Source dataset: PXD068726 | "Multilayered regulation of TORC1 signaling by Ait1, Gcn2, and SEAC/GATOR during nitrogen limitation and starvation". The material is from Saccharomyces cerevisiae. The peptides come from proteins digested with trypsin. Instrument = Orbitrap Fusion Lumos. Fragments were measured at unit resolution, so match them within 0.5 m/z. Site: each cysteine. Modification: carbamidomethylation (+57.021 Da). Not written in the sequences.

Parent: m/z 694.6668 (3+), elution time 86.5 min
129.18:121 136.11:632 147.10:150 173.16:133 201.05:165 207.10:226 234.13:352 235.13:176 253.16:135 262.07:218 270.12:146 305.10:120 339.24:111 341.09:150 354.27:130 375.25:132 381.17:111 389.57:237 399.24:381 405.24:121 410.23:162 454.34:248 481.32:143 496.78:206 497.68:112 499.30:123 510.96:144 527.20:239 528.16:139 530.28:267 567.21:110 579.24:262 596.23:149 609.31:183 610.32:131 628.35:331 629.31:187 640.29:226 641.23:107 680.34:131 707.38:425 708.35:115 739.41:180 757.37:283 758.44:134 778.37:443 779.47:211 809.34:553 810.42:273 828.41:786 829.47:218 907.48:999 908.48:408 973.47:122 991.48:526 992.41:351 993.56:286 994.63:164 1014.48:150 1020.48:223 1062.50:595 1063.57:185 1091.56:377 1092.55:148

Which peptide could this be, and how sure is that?
RLS[+79.9663]AAQAELAYAETGAHDK [firm]

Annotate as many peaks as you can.
y8 (828.41), Y immonium (136.11), y10 (1062.50), y9 (991.48), b7 or b14++ (778.37), b6 (707.38), y3 (399.24), b10 (1091.56), y9 13C (992.41), y6 (628.35), y7 (757.37), b5 (579.24), b8++ (454.34), y5 (527.20), b9 (1020.48), y8 13C (829.47), y2 (262.07), y10 13C (1063.57), b6-H3PO4 (609.31), b4-H3PO4 (410.23), y1 (147.10), b10 13C (1092.55), b2 (270.12), b9++ (510.96), b5-H3PO4 (481.32), b2-NH3 (253.16), y7 13C (758.44), b6++ (354.27), y9-H2O (973.47), b8-H3PO4++ (405.24), a1 (129.18), b6 13C (708.35), b3-H3PO4 (339.24), y3-H2O (381.17)

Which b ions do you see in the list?
b2, b5, b6, b8, b9 and b10.

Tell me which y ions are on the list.
y1, y2, y3, y5, y6, y7, y8, y9 and y10.